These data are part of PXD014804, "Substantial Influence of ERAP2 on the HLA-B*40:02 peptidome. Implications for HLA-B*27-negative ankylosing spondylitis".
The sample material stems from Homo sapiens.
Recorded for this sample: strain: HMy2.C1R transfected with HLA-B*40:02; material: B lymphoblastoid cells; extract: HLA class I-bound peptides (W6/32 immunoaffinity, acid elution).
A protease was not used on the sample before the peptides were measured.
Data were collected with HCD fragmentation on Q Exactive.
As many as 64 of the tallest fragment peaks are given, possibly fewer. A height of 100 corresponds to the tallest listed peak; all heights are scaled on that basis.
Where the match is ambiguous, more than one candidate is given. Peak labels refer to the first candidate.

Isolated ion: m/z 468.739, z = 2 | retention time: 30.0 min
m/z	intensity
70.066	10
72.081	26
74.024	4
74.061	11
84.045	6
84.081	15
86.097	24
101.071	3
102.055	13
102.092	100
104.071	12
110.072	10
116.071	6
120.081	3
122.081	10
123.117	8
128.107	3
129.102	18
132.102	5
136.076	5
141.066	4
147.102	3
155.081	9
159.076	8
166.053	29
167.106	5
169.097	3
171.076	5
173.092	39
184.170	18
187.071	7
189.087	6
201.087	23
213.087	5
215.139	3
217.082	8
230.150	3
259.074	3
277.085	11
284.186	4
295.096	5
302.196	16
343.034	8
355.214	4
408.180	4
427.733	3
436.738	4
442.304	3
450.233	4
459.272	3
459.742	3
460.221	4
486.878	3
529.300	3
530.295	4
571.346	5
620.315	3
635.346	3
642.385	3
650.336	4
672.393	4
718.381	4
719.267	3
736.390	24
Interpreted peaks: a2 (173.092); y1 (166.053); imm. V (72.081); imm. L/I (86.097); y6 (736.390); b2 (201.087); imm. K-NH3 (84.081); imm. E (102.055); y2-H2O (277.085); imm. T (74.061); imm. E-H2O (84.045); y5-CH4SO (571.346); y2 (295.096); y6-CH4SO (672.393); y3 (408.180); parent-NH3++ (460.221); parent-CH4SO++ (436.738); y6-H2O (718.381); internal TKVL (442.304); y5 (635.346); b6 (642.385); b5 (529.300)
Rank 1: AETKVLEM[+15.9949] (confident, 99%)
Mods: oxidation on M8
Molecular formula: C39H69N9O15S
Monoisotopic mass: 935.4634 Da
Intensity explained: 43%
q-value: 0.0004
Taxon: Homo sapiens
Residues the ladder does not order: A1-E2, K4-V5